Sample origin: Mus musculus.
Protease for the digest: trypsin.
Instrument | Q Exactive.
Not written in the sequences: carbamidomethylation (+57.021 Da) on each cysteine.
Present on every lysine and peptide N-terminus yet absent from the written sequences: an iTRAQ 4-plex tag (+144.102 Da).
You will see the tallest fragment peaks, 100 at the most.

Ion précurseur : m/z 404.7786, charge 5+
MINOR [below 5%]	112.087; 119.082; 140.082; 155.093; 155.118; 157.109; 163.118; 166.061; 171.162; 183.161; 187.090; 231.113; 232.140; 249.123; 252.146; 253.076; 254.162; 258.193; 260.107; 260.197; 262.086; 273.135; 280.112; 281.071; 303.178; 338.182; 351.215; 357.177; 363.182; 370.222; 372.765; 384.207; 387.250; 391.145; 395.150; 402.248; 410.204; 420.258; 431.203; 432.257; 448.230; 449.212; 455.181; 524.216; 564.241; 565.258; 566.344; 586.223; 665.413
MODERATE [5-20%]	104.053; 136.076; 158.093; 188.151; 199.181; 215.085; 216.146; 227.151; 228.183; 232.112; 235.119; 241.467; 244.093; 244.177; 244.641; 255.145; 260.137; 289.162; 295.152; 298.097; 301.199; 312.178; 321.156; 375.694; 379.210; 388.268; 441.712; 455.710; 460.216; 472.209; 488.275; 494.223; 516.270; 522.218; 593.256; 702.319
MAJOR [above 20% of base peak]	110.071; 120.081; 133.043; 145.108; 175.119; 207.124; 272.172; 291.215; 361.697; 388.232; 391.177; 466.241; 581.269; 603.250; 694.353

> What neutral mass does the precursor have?
Multiplying (m/z − 1.00728) by 5 gives a neutral mass of 2018.857 Da.

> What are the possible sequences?
AYHPHCFTCVMCHR
Estimated probability: 99%

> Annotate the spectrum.
y1 +R = 175.119, y2 +H = 312.178, y3 +C = 472.209, y4 +M = 603.250, y5 +V = 702.319, b1 +A = 216.146, b2 +Y = 379.210, b3 +H = 516.270, b5++ +PH = 375.694, b6++ +C = 455.710, y1-H2O = 157.109, y1-NH3 = 158.093, y2-NH3 = 295.152, y3-NH3 = 455.181, y4-NH3 = 586.223, a1 = 188.151, a2 = 351.215, a3 = 488.275, internal CVM = 391.145, internal PHC = 395.150, M immonium = 104.053, H immonium = 110.071, R-NH3 immonium = 112.087, F immonium = 120.081, C(cam) immonium = 133.043, Y immonium = 136.076, whole tag = 145.108

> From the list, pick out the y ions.
y1, y2, y3, y4 and y5.

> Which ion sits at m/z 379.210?
The ion at m/z 379.210 is b2, corresponding to the first 2 residues (AY), charge 1+.

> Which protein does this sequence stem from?
Lipoma-preferred partner homolog (Lpp, Q8BFW7), residues 495 to 508.